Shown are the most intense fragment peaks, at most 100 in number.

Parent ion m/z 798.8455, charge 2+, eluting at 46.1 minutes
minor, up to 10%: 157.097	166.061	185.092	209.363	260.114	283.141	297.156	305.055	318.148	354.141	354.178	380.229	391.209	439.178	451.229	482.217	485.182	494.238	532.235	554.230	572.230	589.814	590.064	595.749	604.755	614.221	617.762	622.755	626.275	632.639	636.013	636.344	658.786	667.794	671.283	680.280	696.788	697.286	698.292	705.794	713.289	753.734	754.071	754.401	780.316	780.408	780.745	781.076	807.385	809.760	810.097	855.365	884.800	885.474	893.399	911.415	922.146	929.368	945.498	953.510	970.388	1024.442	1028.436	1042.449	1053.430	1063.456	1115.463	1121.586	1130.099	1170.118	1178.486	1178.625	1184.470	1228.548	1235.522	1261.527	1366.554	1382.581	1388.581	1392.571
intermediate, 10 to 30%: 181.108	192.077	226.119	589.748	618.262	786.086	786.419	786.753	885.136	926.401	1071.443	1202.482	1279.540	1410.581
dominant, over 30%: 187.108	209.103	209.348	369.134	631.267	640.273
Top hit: AHC(cam)LSEVEHDTMPA
Confidence: 0.99
Modifications: carbamidomethylation on C3; Monoisotopic mass: 1595.6708 Da; Matched intensity: 54%; Cleavages seen: 10 of 13; Protein: Albumin (Alb, P07724); Protein's organism: Mus musculus; Order not fixed by the main ion series: A1-H2, V7-E8, P13-A14
Peak identities:
187.11	y_2
209.10	b_2
640.27	b_11^2
631.27	b_11-H2O^2
369.13	b_3
589.75	b_10^2
1410.58	b_12
926.40	b_8
1279.54	b_11
181.11	a_2
1392.57	b_12-H2O
1178.49	b_10
482.22	b_4
318.15	y_3
1261.53	b_11-H2O
1388.58	y_12
705.79	b_12^2
698.29	b_6
532.24	b_9^2
1382.58	a_12
697.29	b_12-H2O^2 isotope
354.14	internal HDT
680.28	b_6-H2O
671.28	y_6
1228.55	y_11
1063.46	b_9
485.18	internal HDTM
696.79	b_12-H2O^2
1028.44	y_9
1115.46	y_10

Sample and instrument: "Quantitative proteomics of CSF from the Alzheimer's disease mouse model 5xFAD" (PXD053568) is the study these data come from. The sample was sourced from Mus musculus. Digestion of the proteins employed trypsin. The peptide ions were fragmented by HCD; the mass spectrometer was Q Exactive HF.